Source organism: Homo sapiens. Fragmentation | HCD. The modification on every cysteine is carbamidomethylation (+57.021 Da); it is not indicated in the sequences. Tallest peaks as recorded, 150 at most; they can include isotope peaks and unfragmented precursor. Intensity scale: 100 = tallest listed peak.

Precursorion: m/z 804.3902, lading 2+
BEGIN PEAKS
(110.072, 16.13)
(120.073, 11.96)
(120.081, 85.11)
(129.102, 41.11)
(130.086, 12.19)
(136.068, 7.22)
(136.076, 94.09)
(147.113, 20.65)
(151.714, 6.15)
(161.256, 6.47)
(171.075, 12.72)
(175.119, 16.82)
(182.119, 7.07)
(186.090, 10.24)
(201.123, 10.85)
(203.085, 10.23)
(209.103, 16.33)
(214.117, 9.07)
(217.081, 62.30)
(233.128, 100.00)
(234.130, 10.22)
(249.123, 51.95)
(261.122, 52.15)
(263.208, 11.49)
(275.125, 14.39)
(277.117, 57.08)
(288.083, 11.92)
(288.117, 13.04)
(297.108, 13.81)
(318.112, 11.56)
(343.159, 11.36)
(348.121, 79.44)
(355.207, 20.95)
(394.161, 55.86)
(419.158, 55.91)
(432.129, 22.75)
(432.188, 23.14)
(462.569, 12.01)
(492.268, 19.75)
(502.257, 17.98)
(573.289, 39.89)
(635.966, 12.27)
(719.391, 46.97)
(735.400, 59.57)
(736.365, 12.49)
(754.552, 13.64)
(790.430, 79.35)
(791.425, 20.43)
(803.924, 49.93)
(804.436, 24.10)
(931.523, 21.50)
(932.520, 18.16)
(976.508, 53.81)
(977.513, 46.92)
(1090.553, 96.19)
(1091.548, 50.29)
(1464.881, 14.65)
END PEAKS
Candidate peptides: {"TDMAVNWAGGLHHAK": "very strong, 99%"}
Elemental formula: C70H106N22O20S
Monoisotopic mass: 1606.7674 Da
Mass error: -1.0 ppm
Matched intensity: 41%
Bonds covered: 10 of 14
From protein: Histone deacetylase 2 (HDAC2, Q92769)
Organism: Homo sapiens
Observed mass: 1606.766 Da
Stretches of unproven order: T1-D2, G9-L11, H13-A14
Annotation:
- 1090.553: y10
- 348.121: b3
- 790.430: y8
- 217.081: b2
- 419.158: b4
- 976.508: y9
- 1091.548: y10 iso1
- 719.391: y7
- 977.513: y9 iso1
- 129.102: y1-H2O
- 355.207: y3
- 147.113: y1
- 492.268: y4
- 110.072: Imm-H
- 130.086: y1-NH3
- 318.112: int DMA
- 201.123: y2-NH3